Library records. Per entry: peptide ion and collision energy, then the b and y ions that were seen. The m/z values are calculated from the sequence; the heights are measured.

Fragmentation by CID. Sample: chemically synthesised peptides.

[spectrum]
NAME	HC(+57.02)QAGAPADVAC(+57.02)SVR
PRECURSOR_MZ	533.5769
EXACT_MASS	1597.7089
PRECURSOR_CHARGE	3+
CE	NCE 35
MZ         height     Annotation
================================
175.119    50         y1
261.129    20         y4++
274.187    80         y2
277.611    20         b5++
296.647    60         y5++
313.129    60         b6++
346.181    50         y6++
361.219    210        y3
397.174    130        b8++
403.695    60         y7++
426.155    30         b3
454.688    150        b9++
487.740    989        y9++
497.193    140        b4
504.222    999        b10++
521.250    430        y4
523.258    30         y10++
539.740    90         b11++
551.769    10         y11++
554.214    60         b5
587.288    10         y12++
592.287    539        y5
619.756    210        b12++
625.251    669        b6
651.317    10         y13++
663.272    160        b13++
691.356    160        y6
712.806    270        b14++
793.341    50         b8
806.383    130        y7
877.420    30         y8
908.368    110        b9
974.472    60         y9
1007.436   30         b10

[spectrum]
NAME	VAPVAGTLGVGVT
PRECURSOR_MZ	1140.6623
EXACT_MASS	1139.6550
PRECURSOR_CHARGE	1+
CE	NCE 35
MZ         height     Annotation
================================
495.293    10         b6
545.329    20         y6
596.340    30         b7
646.377    30         y7
703.398    20         y8
709.424    90         b8
766.446    110        b9
774.436    40         y9
865.514    450        b10
873.504    30         y10
922.536    160        b11
970.557    270        y11
1021.604   999        b12

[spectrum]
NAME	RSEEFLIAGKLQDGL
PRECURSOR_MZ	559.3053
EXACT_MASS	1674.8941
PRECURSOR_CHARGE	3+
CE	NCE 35
MZ         height     Annotation
================================
189.123    20         y2
244.140    20         b2
304.150    70         y3
373.183    20         b3
381.693    170        b6++
401.227    220        y8++
432.209    40         y4
438.235    679        b7++
457.769    220        y9++
473.753    999        b8++
502.226    120        b4
514.311    70         y10++
545.293    160        y5
566.311    10         b10++
587.845    10         y11++
622.854    110        b11++
649.294    80         b5
652.366    30         y12++
673.388    50         y6
686.883    529        b12++
716.888    70         y13++
730.409    609        y7
744.396    220        b13++
760.404    30         y14++
762.378    350        b6
772.907    519        b14++
801.446    310        y8
875.462    170        b7
914.531    50         y9
946.499    20         b8

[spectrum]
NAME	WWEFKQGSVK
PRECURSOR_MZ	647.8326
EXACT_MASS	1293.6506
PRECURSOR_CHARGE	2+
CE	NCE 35
MZ         height     Annotation
================================
246.181    50         y2
333.213    30         y3
373.166    300        b2
389.190    20         b5++
390.235    150        y4
397.232    30         y7++
453.219    30         b6++
461.753    30         y8++
502.208    180        b3
518.293    200        y5
525.246    20         b8++
554.793    190        y9++
574.780    140        b9++
777.372    50         b5
793.457    460        y7
905.430    120        b6
922.499    999        y8
962.452    30         b7
1049.484   40         b8
1108.579   80         y9
1148.552   140        b9

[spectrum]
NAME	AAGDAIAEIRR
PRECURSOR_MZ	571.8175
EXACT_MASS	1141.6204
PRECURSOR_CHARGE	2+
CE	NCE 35
MZ         height     Annotation
================================
175.119    170        y1
315.130    60         b4
322.696    40         y5++
331.220    10         y2
379.238    40         y6++
386.167    60         b5
414.756    999        y7++
444.304    120        y3
472.270    60         y8++
499.251    40         b6
500.780    80         y9++
536.299    40         y10++
644.384    80         y5
699.331    30         b8
757.468    20         y6
812.415    20         b9
828.505    10         y7
968.516    130        b10

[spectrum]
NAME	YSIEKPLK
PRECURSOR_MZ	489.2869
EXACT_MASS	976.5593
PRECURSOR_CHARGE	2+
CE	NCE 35
MZ         height     Annotation
================================
147.113    65         y1
243.176    54         y4++
251.103    326        b2
260.197    11         y2
307.697    22         y5++
311.166    11         b5++
357.250    326        y3
359.692    54         b6++
364.187    673        b3
407.755    739        y7++
416.234    141        b7++
493.229    22         b4
614.387    619        y5
621.324    33         b5
718.377    22         b6
727.471    999        y6
814.503    326        y7
831.461    282        b7

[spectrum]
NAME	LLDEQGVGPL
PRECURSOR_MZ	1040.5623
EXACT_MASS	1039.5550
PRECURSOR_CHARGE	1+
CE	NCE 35
MZ         height     Annotation
================================
342.202    30         b3
385.245    20         y4
442.266    50         y5
471.245    30         b4
570.325    50         y6
599.304    100        b5
656.325    100        b6
699.367    30         y7
755.393    999        b7
812.415    709        b8
814.394    40         y8
909.468    220        b9
927.478    20         y9

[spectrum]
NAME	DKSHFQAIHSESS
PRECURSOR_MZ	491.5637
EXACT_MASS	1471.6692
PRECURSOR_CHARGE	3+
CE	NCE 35
MZ         height     Annotation
================================
193.082    271        y2
234.614    42         b4++
244.129    42         b2
308.148    83         b5++
322.124    21         y3
372.177    125        b6++
407.696    42         b7++
409.157    125        y4
429.701    146        y8++
464.238    187        b8++
468.220    416        b4
503.235    83         y9++
532.767    437        b9++
546.215    62         y5
571.765    83         y10++
576.283    83         b10++
615.289    541        b5
640.805    916        b11++
659.299    83         y6
679.328    42         y12++
684.321    999        b12++
730.337    208        y7
814.384    42         b7
858.395    62         y8
927.468    42         b8

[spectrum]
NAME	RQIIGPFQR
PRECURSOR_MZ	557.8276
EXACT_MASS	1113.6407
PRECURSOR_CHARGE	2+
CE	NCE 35
MZ         height     Annotation
================================
175.119    320        y1
274.153    30         y4++
285.167    140        b2
302.664    30         y5++
303.178    70         y2
333.208    50         b6++
359.206    40         y6++
398.251    320        b3
406.742    30         b7++
415.748    30         y7++
450.246    20         y3
470.772    60         b8++
479.777    80         y8++
511.335    969        b4
547.299    180        y4
568.357    460        b5
604.320    380        y5
665.409    90         b6
717.404    350        y6
812.478    719        b7
830.488    500        y7
940.536    649        b8
958.547    999        y8

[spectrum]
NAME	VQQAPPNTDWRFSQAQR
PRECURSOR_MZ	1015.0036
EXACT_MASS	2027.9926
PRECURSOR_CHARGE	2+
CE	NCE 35
MZ         height     Annotation
================================
356.193    20         b3
374.215    10         y3
427.230    20         b4
502.273    10         y4
539.781    140        y8++
589.305    40         y5
597.294    20         y9++
735.378    20         b7
736.374    100        y6
801.892    380        y13++
828.400    20         b14++
836.426    20         b8
837.411    110        y14++
892.475    80         y7
901.440    80         y15++
951.453    230        b9
1078.554   999        y8
1193.581   20         y9
1293.633   30         b11
1294.629   30         y10
1505.724   20         y12
1602.777   20         y13
1655.792   10         b14
1726.830   10         b15
1854.888   70         b16